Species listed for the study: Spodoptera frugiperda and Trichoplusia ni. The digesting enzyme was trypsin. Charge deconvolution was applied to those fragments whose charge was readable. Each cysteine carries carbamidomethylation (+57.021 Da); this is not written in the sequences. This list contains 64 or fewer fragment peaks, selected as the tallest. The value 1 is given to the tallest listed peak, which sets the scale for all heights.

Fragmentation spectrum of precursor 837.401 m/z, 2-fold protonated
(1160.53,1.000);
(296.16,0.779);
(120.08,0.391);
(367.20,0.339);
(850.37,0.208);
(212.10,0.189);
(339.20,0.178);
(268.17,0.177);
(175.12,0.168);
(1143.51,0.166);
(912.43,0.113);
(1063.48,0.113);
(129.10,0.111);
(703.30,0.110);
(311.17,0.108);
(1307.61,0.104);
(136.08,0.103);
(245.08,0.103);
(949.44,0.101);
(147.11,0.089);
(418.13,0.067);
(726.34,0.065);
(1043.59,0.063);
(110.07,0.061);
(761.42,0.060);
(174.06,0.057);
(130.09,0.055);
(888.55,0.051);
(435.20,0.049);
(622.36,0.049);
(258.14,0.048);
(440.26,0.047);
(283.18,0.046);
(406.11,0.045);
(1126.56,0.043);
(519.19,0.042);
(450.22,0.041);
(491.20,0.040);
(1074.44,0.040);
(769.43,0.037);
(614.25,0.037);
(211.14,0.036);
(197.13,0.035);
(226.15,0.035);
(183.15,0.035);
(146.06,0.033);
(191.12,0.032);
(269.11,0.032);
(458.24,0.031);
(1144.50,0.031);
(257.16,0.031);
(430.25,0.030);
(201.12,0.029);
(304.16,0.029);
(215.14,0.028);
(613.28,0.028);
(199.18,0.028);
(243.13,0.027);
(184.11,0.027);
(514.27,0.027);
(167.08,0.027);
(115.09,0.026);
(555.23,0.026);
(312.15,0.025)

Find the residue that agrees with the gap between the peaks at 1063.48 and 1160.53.
The interval measures 97.05 and matches proline (P), residue mass 97.05.

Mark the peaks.
H immonium = 110.07 | F immonium = 120.08 | y1 = 175.12 | internal PN-CO = 184.11 | a2 = 197.13 | internal PN = 212.10 | a3 = 268.17 | internal MH = 269.11 | b3 = 296.16 | y2 = 304.16 | internal PNV = 311.17 | a4 = 339.20 | b4 = 367.20 | y3 = 435.20 | internal FPNV = 458.24 | b5 = 514.27 | y4-NH3 = 555.23 | y5 = 703.30 | internal PNVFMH = 726.34 | y6 = 850.37 | y7 = 949.44 | y8 = 1063.48 | y9-NH3 = 1143.51 | y9 = 1160.53 | y10 = 1307.61

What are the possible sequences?
- [Gln->pyro-Glu]-QLAAFPNVFMHMER: almost certain

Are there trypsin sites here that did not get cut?
Missed sites: 0.